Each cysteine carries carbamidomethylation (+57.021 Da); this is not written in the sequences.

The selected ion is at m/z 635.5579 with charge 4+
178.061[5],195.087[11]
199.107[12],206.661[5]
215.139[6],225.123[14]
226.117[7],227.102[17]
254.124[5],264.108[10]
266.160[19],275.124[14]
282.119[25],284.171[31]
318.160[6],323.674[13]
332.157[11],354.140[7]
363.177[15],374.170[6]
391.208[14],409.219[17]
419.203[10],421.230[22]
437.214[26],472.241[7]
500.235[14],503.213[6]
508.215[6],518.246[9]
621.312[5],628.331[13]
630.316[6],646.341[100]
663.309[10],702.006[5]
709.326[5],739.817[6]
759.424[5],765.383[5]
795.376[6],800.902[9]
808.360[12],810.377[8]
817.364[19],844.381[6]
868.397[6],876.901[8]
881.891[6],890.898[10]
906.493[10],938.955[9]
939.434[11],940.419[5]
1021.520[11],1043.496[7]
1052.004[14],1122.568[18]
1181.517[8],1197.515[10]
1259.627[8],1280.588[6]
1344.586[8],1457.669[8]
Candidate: [Acetyl]-LSGHPEFEAGNVHTDFIPQHHK (favoured)
Neutral mass: 2538.202 Da
Interpreted peaks: 646.341 -> y5, 284.171 -> y2, 437.214 -> b4, 282.119 -> SGH internal, 421.230 -> y3, 817.364 -> b15²⁺, 266.160 -> y2-H2O, 1122.568 -> y9, 409.219 -> a4, 227.102 -> PE internal, 363.177 -> PQH internal, 275.124 -> HH internal, 500.235 -> PQHH internal, 1052.004 -> y18²⁺, 225.123 -> b2-H2O, 323.674 -> y5²⁺, 199.107 -> PE-CO internal, 808.360 -> b15-H2O²⁺, 332.157 -> b6²⁺, 1021.520 -> y8, 195.087 -> GH internal, 890.898 -> b16²⁺, 264.108 -> SGH-H2O internal, 419.203 -> b4-H2O, 906.493 -> y7, 663.309 -> b6, 800.902 -> y14²⁺, 938.955 -> y16²⁺, 1259.627 -> y10, 1181.517 -> b11, 810.377 -> b7, 226.117 -> PQ internal, 354.140 -> HTD internal, 1043.496 -> y18-NH3²⁺, 215.139 -> a2, 630.316 -> y10²⁺, 374.170 -> PEF internal, 503.213 -> PEFE internal, 1280.588 -> b12, 795.376 -> y21³⁺, 881.891 -> b16-H2O²⁺, 759.424 -> y6, 621.312 -> y10-H2O²⁺, 765.383 -> y13²⁺, 709.326 -> b13²⁺

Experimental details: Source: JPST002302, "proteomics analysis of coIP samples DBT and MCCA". Source species: Mus musculus. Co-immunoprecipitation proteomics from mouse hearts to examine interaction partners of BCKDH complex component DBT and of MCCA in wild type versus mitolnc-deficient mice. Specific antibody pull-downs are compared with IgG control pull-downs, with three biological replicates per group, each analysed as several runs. Sample details: treatment: anti-MCCA antibody pull-down. Protease for the digest: trypsin. Instrument = Q Exactive; fragmentation = HCD.